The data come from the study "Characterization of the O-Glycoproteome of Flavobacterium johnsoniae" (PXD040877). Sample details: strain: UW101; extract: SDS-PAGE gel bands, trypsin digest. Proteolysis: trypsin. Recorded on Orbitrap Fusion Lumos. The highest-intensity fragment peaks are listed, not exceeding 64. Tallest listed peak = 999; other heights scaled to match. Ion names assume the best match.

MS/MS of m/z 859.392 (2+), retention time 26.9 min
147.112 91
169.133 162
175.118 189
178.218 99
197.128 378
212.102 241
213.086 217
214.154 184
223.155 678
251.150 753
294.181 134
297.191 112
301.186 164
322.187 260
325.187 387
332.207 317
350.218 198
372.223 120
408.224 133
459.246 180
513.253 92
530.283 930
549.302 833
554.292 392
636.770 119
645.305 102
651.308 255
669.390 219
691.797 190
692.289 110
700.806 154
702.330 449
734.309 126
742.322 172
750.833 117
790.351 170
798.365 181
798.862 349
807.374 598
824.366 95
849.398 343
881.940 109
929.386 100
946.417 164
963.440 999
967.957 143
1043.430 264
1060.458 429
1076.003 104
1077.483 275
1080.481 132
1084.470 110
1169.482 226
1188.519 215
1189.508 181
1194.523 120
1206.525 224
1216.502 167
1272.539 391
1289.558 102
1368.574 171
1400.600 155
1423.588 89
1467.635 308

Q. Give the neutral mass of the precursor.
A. Subtract 1.00728 from the m/z and multiply the result by 2: 1716.769 Da.

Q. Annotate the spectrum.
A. y1 147.112, a2 223.155, b2 251.150, y2 294.181, b3-H2O 332.207, b3 350.218, y5 549.302, b7 824.366, y10 1080.481, b10 1169.482, y11 1194.523, y12 1368.574, y13 1467.635

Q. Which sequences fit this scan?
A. HLVC[Propionamide]NADESEPGTFK 90%

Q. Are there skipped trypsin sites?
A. There are none.

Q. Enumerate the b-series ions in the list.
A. b2, b3, b7 and b10.

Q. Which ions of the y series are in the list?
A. y1, y2, y5, y10, y11, y12 and y13.

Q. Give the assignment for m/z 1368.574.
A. At m/z 1368.574: y12, corresponding to the last 12 residues (CNADESEPGTFK), charge 1+.